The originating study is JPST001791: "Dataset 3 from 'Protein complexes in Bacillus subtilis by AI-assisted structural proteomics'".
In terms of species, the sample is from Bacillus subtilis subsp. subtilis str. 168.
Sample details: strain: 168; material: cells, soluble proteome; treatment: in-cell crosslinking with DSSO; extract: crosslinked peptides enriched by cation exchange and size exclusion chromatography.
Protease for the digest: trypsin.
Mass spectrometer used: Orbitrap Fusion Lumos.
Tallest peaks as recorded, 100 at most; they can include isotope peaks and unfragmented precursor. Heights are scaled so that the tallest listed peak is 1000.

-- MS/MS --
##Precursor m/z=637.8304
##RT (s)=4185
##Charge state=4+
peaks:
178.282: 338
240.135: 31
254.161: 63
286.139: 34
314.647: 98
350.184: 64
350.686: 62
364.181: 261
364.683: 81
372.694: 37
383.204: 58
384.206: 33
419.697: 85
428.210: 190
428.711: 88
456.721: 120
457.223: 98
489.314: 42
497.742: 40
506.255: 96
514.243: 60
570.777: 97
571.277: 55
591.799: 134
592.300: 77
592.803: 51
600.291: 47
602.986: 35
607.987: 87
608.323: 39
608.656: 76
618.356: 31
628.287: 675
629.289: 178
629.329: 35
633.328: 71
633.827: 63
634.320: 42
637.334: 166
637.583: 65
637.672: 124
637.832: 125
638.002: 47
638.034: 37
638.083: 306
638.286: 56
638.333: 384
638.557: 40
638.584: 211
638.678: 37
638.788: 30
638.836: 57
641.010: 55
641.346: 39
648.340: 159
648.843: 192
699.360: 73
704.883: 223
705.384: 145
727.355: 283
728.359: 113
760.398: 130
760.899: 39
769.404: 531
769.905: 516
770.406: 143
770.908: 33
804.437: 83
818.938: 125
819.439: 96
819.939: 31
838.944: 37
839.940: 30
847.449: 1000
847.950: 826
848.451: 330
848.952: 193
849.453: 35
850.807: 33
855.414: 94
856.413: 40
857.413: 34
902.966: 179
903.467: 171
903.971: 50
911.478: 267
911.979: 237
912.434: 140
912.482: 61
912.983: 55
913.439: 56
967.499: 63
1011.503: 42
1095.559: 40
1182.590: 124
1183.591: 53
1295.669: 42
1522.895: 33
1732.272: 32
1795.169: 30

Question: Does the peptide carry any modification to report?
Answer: No modification to report.

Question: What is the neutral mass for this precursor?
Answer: 2547.292 Da = 4 × (m/z − 1.00728).

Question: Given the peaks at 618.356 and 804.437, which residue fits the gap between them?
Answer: Measured gap 186.081 versus residue mass 186.079: a match to tryptophan (W).

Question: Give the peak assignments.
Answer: 489.314: y4, 618.356: y5, 804.437: y6, 967.499: y7, 1095.559: y8, 1182.590: y9, 591.799: y9²⁺, 1295.669: y10, 648.340: y10²⁺, 704.883: y11²⁺, 769.404: y12²⁺, 818.938: y13²⁺, 847.449: y14²⁺, 911.478: y15²⁺, 607.987: y15³⁺, 641.010: y16³⁺, 254.161: b2, 383.204: b3, 514.243: b4, 628.287: b5, 314.647: b5²⁺, 727.355: b6, 364.181: b6²⁺, 855.414: b7, 428.210: b7²⁺, 912.434: b8, 456.721: b8²⁺, 1011.503: b9, 506.255: b9²⁺, 570.777: b10²⁺, 760.398: y12-H2O²⁺, 902.966: y15-NH3²⁺, 419.697: b7-NH3²⁺, 497.742: b9-NH3²⁺, 600.291: a5, 699.360: a6, 633.328: precursor-H2O⁴⁺, 637.832: precursor⁴⁺, 286.139: int. GVE, 364.683: b6²⁺ M+1, 384.206: b3 M+1, 428.711: b7²⁺ M+1, 457.223: b8²⁺ M+1, 571.277: b10²⁺ M+1, 592.300: y9²⁺ M+1, 592.803: y9²⁺ M+2, 608.323: y15³⁺ M+1, 608.656: y15³⁺ M+2, 629.289: b5 M+1, 638.083: precursor⁴⁺ M+1, 638.333: precursor⁴⁺ M+2, 638.584: precursor⁴⁺ M+3, 641.346: y16³⁺ M+1, 648.843: y10²⁺ M+1, 705.384: y11²⁺ M+1, 728.359: b6 M+1, 760.899: y12-H2O²⁺ M+1, 769.905: y12²⁺ M+1, 770.406: y12²⁺ M+2, 770.908: y12²⁺ M+3, 819.439: y13²⁺ M+1, 819.939: y13²⁺ M+2, 847.950: y14²⁺ M+1, 848.451: y14²⁺ M+2, 848.952: y14²⁺ M+3, 856.413: b7 M+1, 857.413: b7 M+2, 903.467: y15-NH3²⁺ M+1, 903.971: y15-NH3²⁺ M+2, 911.979: y15²⁺ M+1, 912.482: y15²⁺ M+2, 912.983: y15²⁺ M+3, 913.439: b8 M+1, 1183.591: y9 M+1

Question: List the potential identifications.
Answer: RPEMNVQGVELLSQYWESVRK
Probability correct: 99%